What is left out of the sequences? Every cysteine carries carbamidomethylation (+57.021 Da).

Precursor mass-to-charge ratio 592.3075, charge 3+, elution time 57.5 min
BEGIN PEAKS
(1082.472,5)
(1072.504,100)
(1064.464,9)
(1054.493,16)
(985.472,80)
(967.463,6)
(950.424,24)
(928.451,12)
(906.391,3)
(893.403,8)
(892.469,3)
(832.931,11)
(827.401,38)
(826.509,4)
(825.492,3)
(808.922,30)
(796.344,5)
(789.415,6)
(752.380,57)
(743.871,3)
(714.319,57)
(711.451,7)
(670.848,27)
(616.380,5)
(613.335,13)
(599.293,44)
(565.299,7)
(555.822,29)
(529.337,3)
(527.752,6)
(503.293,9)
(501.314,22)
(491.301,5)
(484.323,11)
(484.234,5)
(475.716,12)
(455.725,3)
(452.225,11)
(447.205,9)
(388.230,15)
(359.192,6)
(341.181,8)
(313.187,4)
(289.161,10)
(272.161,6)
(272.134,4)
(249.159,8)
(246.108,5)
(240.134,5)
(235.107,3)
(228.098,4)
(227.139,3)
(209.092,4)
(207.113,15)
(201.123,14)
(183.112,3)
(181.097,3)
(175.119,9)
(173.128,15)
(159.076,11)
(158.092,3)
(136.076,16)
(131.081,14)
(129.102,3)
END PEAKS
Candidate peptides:
1. SALYDDERNPLIVGGR 0.99
Elemental formula: C76H123N23O26
Theoretical neutral mass: 1773.9010 Da
Precursor error: -0.2 ppm
Explained intensity: 36%
Bond coverage: 12 of 15
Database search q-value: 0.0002
From protein: Pyruvate:ferredoxin (Flavodoxin) oxidoreductase (nifJ, D8DWJ0)
Measured neutral mass: 1773.901 Da
Order not fixed by the main ion series: S1-A2, P10-L11
Annotation:
m/z 752.380: y13++
m/z 808.922: y14++
m/z 555.822: y10++
m/z 670.848: y12++
m/z 950.424: b8
m/z 501.314: y5
m/z 136.076: imm(Y)
m/z 388.230: y4
m/z 131.081: a2
m/z 613.335: y11++
m/z 475.716: b8++
m/z 159.076: b2
m/z 289.161: y3
m/z 1064.464: b9
m/z 175.119: y1
m/z 711.451: y7
m/z 272.161: b3
m/z 491.301: y9++
m/z 272.134: y3-NH3
m/z 158.092: y1-NH3
m/z 825.492: y8
Likely also present: ISGTLDFYNR/2 at m/z 593.30, with b2 201.123, b4 359.192, y3 452.225, y4 599.293, y5 714.319, y6 827.401, y7 928.451, y8 985.472, y9 1072.504

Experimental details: The specimen is from Segatella baroniae B14. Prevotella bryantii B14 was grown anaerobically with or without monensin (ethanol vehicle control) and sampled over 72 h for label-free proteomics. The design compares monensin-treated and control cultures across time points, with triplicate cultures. Conditions of this sample: strain: B14; material: cells; medium: M2-B. Proteins were subjected to digestion with trypsin. Fragmentation was carried out by HCD, with Q Exactive HF as the instrument.